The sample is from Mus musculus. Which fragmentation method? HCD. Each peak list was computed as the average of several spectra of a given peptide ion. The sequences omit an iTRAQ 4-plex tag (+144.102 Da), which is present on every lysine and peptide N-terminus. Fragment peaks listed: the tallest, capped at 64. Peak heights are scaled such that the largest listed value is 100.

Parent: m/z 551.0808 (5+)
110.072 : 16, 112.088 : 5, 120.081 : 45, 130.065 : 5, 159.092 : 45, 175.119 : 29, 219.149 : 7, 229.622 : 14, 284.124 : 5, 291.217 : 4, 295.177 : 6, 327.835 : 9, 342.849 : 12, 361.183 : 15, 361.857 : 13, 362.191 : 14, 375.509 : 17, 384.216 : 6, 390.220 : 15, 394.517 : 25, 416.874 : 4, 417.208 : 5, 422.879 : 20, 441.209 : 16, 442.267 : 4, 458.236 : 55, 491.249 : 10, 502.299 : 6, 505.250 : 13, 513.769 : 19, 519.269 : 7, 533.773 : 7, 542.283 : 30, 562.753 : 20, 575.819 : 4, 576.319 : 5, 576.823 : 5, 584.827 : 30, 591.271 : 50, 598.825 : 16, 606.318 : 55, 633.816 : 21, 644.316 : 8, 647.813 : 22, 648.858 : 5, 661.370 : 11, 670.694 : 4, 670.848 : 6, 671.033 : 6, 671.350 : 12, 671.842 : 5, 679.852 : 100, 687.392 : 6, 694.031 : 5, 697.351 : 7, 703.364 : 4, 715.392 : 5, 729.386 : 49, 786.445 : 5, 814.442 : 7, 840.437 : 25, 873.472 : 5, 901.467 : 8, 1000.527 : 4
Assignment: RRS[Phospho]TFHDGIVFSQRPVWPGER (0.65); alternatively RRST[Phospho]FHDGIVFSQRPVWPGER (0.30)
The peaks do not settle the modification site.
Taxon: Mus musculus
Peak annotations (first sequence):
110.072 : 16 "imm(H)", 112.088 : 5 "imm(R-NH3)", 120.081 : 45 "imm(F)", 130.065 : 5 "?", 159.092 : 45 "imm(W)", 175.119 : 29 "y1", 219.149 : 7 "?", 229.622 : 14 "y4++", 284.124 : 5 "int PGE", 291.217 : 4 "?", 295.177 : 6 "?", 327.835 : 9 "?", 342.849 : 12 "?", 361.183 : 15 "y3", 361.857 : 13 "?", 362.191 : 14 "?", 375.509 : 17 "b7+++", 384.216 : 6 "?", 390.220 : 15 "?", 394.517 : 25 "b8+++", 416.874 : 4 "?", 417.208 : 5 "?", 422.879 : 20 "?", 441.209 : 16 "y4-NH3", 442.267 : 4 "?", 458.236 : 55 "y4", 491.249 : 10 "?", 502.299 : 6 "?", 505.250 : 13 "b6++", 513.769 : 19 "b7-H3PO4++", 519.269 : 7 "int FSQR", 533.773 : 7 "?", 542.283 : 30 "b8-H3PO4++", 562.753 : 20 "?", 575.819 : 4 "?", 576.319 : 5 "?", 576.823 : 5 "?", 584.827 : 30 "?", 591.271 : 50 "b8++", 598.825 : 16 "b9-H3PO4++", 606.318 : 55 "y10++", 633.816 : 21 "?", 644.316 : 8 "y5", 647.813 : 22 "b9++", 648.858 : 5 "?", 661.370 : 11 "?", 670.694 : 4 "?", 670.848 : 6 "y11-H2O++", 671.033 : 6 "?", 671.350 : 12 "?", 671.842 : 5 "?", 679.852 : 100 "y11++", 687.392 : 6 "?", 694.031 : 5 "?", 697.351 : 7 "b10++", 703.364 : 4 "b16+++", 715.392 : 5 "?", 729.386 : 49 "y12++", 786.445 : 5 "?", 814.442 : 7 "y14++", 840.437 : 25 "y7", 873.472 : 5 "?", 901.467 : 8 "?", 1000.527 : 4 "?"